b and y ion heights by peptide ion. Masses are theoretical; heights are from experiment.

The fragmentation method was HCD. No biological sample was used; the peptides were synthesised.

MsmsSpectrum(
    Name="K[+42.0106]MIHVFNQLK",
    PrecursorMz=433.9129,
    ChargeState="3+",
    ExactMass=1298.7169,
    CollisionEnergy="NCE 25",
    ms2=[
    (649.367,100,"y5+"),
    (565.313,77,"y9++"),
    (552.296,71,"b4+"),
    (499.793,69,"y8++"),
    (443.251,65,"y7++"),
    (748.435,40,"y6+"),
    (276.652,38,"b4++"),
    (502.298,36,"y4+"),
    (147.113,20,"y1+"),
    (302.153,18,"b2+"),
    (326.186,16,"b5++"),
    (374.721,15,"y6++"),
    (415.237,14,"b3+"),
    (520.771,14,"b8++"),
    (651.365,13,"b5+"),
    (1040.535,12,"b8+"),
    (456.742,10,"b7++"),
    (885.494,9,"y7+"),
    (912.476,9,"b7+"),
    (260.197,8,"y2+"),
    (798.433,6,"b6+"),
    (325.187,3,"y5++"),
    (388.255,3,"y3+"),
    (399.720,2,"b6++")
]
)

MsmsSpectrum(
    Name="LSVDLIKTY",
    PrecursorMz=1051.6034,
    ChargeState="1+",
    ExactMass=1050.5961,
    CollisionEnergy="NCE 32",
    ms2=[
    (415.219,100,"b4+"),
    (411.224,72,"y3+"),
    (528.303,44,"b5+"),
    (201.123,25,"b2+"),
    (870.529,17,"b8+"),
    (524.308,13,"y4+"),
    (283.129,7,"y2+"),
    (641.387,7,"b6+"),
    (300.192,4,"b3+"),
    (637.392,3,"y5+"),
    (752.419,2,"y6+"),
    (182.081,1,"y1+"),
    (769.482,1,"b7+"),
    (938.519,1,"y8+")
]
)

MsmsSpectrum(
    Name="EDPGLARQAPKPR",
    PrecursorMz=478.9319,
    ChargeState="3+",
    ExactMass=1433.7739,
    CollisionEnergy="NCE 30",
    ms2=[
    (595.859,100,"y11++"),
    (547.333,47,"y10++"),
    (462.280,17,"y8++"),
    (497.319,14,"y4+"),
    (245.077,9,"b2+"),
    (518.822,9,"y9++"),
    (249.163,5,"y4++"),
    (272.172,3,"y2+"),
    (653.373,3,"y12++"),
    (426.762,2,"y7++")
]
)

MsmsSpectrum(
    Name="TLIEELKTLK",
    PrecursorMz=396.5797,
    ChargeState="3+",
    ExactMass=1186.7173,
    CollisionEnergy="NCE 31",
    ms2=[
    (860.509,100,"y7+"),
    (215.139,78,"b2+"),
    (731.466,73,"y6+"),
    (487.300,62,"y8++"),
    (361.245,26,"y3+"),
    (602.424,26,"y5+"),
    (147.113,25,"y1+"),
    (430.758,23,"y7++"),
    (489.340,16,"y4+"),
    (543.842,10,"y9++"),
    (260.197,8,"y2+"),
    (366.237,7,"y6++"),
    (301.715,6,"y5++"),
    (973.593,4,"y8+")
]
)

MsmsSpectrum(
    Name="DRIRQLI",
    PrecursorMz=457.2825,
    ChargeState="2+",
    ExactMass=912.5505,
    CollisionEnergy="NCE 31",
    ms2=[
    (399.769,100,"y6++"),
    (642.430,21,"y5+"),
    (132.102,16,"y1+"),
    (271.164,11,"b4++"),
    (335.193,11,"b5++"),
    (391.735,11,"b6++"),
    (529.346,11,"y4+"),
    (541.320,11,"b4+"),
    (245.186,5,"y2+")
]
)

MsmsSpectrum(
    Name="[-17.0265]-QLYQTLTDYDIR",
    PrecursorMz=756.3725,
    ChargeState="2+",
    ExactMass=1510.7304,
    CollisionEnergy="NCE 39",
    ms2=[
    (288.203,100,"y2+"),
    (782.368,28,"y6+"),
    (175.119,23,"y1+"),
    (566.293,21,"y4+"),
    (996.500,20,"y8+"),
    (895.452,16,"y7+"),
    (681.320,10,"y5+"),
    (388.187,7,"b3+"),
    (403.230,5,"y3+"),
    (617.293,4,"b5+"),
    (225.123,2,"b2+"),
    (516.245,2,"b4+"),
    (1124.558,2,"y9+")
]
)